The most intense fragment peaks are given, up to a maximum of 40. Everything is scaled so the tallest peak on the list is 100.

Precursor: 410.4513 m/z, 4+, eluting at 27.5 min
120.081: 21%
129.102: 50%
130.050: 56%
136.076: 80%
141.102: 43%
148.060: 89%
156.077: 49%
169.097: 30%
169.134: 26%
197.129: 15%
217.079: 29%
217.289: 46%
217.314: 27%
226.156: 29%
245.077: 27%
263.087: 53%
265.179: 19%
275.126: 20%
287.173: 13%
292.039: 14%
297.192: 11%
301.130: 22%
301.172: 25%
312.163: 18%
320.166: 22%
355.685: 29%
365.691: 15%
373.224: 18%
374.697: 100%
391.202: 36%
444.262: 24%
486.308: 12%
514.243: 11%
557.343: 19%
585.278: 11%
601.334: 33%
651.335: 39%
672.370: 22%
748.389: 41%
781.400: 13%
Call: PVAAYHAAPAAYYHH - 90%
Modifications: none
Chemical formula: C78H103N21O19
Intensity explained: 23%
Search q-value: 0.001
Source protein: Cuticle protein (HERILL_LOCUS15276, A0A7R8V5Q2)
Organism: Hermetia illucens
Neutral mass: 1637.776 Da
Order not shown by the fragments: P1-V2, A3-H6, P9-H14
Peak labels: 136.076 (imm. Y), 156.077 (y1+), 391.202 (b8++), 355.685 (b7++), 169.134 (a2+), 320.166 (b6++), 275.126 (y2-H2O+), 197.129 (b2+), 781.400 (b8+)

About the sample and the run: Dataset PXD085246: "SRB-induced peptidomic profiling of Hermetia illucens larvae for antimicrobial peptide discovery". Organism: Hermetia illucens. Sample details: material: whole larvae; time: fifth-instar larvae, 24 h after challenge; treatment: untreated control; extract: 8 M urea lysate, ultrafiltration filtrate (peptides). The peptides went into the measurement without being digested by a protease. Measured on Q Exactive HF-X (HCD).